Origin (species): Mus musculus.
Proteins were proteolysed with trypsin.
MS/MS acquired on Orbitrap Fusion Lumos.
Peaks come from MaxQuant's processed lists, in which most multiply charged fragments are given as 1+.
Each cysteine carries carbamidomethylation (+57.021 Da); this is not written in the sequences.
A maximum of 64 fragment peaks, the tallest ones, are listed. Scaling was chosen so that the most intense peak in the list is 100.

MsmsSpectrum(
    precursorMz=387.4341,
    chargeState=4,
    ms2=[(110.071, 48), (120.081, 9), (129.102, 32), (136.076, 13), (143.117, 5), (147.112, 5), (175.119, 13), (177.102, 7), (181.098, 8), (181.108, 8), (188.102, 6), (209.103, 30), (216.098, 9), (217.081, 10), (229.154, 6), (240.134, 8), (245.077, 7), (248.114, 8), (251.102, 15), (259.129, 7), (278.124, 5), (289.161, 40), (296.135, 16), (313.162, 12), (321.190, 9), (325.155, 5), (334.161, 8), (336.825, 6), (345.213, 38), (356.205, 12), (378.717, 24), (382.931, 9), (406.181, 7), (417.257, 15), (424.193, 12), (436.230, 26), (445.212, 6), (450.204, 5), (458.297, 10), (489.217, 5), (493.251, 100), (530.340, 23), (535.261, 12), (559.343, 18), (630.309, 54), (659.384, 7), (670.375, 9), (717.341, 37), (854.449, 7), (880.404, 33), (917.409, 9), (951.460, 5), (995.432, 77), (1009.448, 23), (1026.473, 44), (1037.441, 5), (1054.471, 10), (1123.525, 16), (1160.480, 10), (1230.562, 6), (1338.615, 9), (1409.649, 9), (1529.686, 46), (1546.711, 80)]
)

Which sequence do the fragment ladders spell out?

The 4+ precursor at m/z 387.4341 corresponds to a neutral mass of 1545.707 Da.

y ladder as read from the C-terminus, with water plus a proton (19.018) as the base:
y1 175.119: +156.101 = R
y? 289.161: +114.042 = tentatively N, or G + G
y? 436.230: +147.069 = F
y? 493.251: +57.021 = G
y? 630.309: +137.058 = H
y? 717.341: +87.032 = S
y? 880.404: +163.063 = Y
y? 995.432: +115.028 = D
y? 1123.525: +128.093 = K
y? 1338.615: +215.090 = tentatively N + T, or Q + S, order unknown
y? 1409.649: +71.034 = A
From the last y ion to the intact peptide (MH+): 137.07 = H

For the b series, read from the N-terminus and start from a proton (1.007):
b2 209.103: +208.096 = tentatively A + H, order unknown
b3 296.135: +87.032 = S
b4 424.193: +128.058 = Q
b? 917.409: +493.216 = an unresolved gap
b? 1054.471: +137.062 = H

These steps get as far as HASQKDYSHGF[gap 114.042]R, leaving the gaps open.

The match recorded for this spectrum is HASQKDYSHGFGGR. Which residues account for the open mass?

114.042: GG, 114.043 by calculation
Peptide mass: 1545.707 Da (calculated).

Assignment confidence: 0.99
Ion assignments:
- 493.251: y5
- 1546.711: precursor
- 995.432: y9
- 630.309: y6
- 110.071: imm H
- 1026.473: a9
- 289.161: y3
- 717.341: y7
- 880.404: y8
- 209.103: b2
- 436.230: y4
- 296.135: b3
- 1123.525: y10
- 251.102: internal YS
- 175.119: y1
- 136.076: imm Y
- 535.261: b5-NH3
- 424.193: b4
- 1054.471: b9
- 1338.615: y12
- 1409.649: y13
- 120.081: imm F
- 216.098: internal SQ
- 382.931: precursor-H2O^4
- 917.409: b8
- 181.108: a2
- 334.161: b6^2
- 406.181: b4-H2O
- 188.102: internal SQ-CO
- 325.155: b6-H2O^2
- 450.204: b8-H2O^2
- 489.217: y9-H2O^2
- 1037.441: b9-NH3
- 278.124: b3-H2O